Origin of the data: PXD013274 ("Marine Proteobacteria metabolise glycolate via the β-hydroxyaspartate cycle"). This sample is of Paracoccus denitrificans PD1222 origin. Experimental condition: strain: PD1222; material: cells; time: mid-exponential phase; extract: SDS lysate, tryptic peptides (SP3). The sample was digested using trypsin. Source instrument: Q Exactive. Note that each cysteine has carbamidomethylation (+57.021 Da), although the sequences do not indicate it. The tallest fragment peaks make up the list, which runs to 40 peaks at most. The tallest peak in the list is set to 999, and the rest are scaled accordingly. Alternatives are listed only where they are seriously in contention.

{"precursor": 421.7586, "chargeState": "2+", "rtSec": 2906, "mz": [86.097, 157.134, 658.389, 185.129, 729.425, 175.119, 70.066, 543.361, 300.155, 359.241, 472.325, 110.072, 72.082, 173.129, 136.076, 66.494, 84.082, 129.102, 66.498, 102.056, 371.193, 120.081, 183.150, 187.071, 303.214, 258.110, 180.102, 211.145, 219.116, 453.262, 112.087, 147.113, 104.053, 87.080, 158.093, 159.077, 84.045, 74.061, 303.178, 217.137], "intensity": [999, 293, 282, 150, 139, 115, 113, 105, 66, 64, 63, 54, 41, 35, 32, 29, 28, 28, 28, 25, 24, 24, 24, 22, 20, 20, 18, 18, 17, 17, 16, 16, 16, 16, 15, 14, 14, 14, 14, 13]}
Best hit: LADALALR
Est. probability: 0.98
Not ruled out: n/a
Modified residues: none; Precursor error: +0.6 ppm; Cleavages seen: 6 of 7; Residues the ladder does not order: A6-L7
Annotation:
* 175.119 = y1 +R
* 359.241 = y3 +AL
* 472.325 = y4 +L
* 543.361 = y5 +A
* 658.389 = y6 +D
* 729.425 = y7 +A
* 185.129 = b2 +LA
* 300.155 = b3 +D
* 371.193 = b4 +A
* 158.093 = y1-NH3
* 157.134 = a2
* 159.077 = internal-AD-CO
* 187.071 = internal-AD
* 258.110 = internal-ADA
* 86.097 = imm. L/I
* 112.087 = imm. R-NH3